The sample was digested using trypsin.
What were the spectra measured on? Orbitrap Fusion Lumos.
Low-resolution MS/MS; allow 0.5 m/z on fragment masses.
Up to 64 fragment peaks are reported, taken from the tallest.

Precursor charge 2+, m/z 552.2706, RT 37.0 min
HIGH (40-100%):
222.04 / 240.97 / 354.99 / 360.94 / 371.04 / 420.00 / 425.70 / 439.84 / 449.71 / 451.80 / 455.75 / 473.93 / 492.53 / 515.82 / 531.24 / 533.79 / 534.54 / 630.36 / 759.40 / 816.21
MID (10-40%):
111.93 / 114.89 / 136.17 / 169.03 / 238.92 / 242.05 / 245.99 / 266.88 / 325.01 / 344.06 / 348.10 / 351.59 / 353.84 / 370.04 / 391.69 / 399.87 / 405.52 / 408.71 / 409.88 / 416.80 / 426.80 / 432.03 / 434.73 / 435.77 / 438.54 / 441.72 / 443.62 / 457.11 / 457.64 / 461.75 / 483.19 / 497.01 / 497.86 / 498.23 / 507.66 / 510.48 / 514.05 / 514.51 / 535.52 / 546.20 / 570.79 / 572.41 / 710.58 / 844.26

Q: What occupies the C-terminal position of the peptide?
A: Residue: arginine (R).

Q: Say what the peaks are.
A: 245.99 [y2 +AR], 360.94 [y3 +D], 432.03 [y4 +A], 531.24 [y5 +V], 630.36 [y6 +V], 759.40 [y7 +E], 816.21 [y8 +G], 408.71 [y8(2+)], 473.93 [b5]

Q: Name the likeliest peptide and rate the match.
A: GTEGEVVADAR (prob. 99%)

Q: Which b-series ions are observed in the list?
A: b5.